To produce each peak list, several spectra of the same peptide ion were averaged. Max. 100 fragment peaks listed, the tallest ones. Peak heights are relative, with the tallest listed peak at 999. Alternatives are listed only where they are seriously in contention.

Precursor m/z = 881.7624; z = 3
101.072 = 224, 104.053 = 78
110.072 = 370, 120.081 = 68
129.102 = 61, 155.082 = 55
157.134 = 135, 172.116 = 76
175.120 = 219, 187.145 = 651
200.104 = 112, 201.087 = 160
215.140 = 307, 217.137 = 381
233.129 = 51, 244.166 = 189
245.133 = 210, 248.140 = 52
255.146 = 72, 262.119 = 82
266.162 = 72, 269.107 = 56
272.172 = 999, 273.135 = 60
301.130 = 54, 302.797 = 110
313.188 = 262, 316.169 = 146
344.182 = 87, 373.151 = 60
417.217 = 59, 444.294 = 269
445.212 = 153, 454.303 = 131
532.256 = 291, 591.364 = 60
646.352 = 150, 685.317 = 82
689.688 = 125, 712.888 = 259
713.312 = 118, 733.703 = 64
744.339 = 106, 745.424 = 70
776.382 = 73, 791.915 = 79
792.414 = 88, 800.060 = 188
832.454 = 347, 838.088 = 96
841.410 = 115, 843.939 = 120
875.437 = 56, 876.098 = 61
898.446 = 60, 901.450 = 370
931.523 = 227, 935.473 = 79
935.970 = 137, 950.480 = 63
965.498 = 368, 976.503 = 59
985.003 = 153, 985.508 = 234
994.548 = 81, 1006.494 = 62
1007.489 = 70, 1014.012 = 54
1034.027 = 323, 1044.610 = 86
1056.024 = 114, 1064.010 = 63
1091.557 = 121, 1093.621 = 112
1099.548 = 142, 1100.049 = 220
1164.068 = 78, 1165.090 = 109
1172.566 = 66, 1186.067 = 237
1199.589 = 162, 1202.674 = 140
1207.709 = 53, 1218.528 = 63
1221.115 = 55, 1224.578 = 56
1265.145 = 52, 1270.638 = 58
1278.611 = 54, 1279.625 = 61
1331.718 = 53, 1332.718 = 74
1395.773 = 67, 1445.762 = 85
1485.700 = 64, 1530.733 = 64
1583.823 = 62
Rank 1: MIAEMHKDFDALN[+0.9840]ILRPDMEPR
Conf.: very likely
PTMs: deamidation on N13
Residues the ladder does not order: M5-H6, D8-D10, A11-R16, P17-D18, M19-E20
Peak annotations: 272.172 -> y2; 217.137 -> a2; 110.072 -> imm(H); 532.256 -> y4; 1100.049 -> y18(2+); 175.120 -> y1; 245.133 -> b2; 445.212 -> b4; 316.169 -> b3; 713.312 -> b6; 841.410 -> b7; 744.339 -> y6; 838.088 -> y21(3+); 685.317 -> a6; 104.053 -> imm(M); 255.146 -> y2-17; 120.081 -> imm(F); 1218.528 -> b10; 950.480 -> b16(2+); 417.217 -> a4

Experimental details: The sample comes from Escherichia coli. For these spectra the fragmentation method was HCD.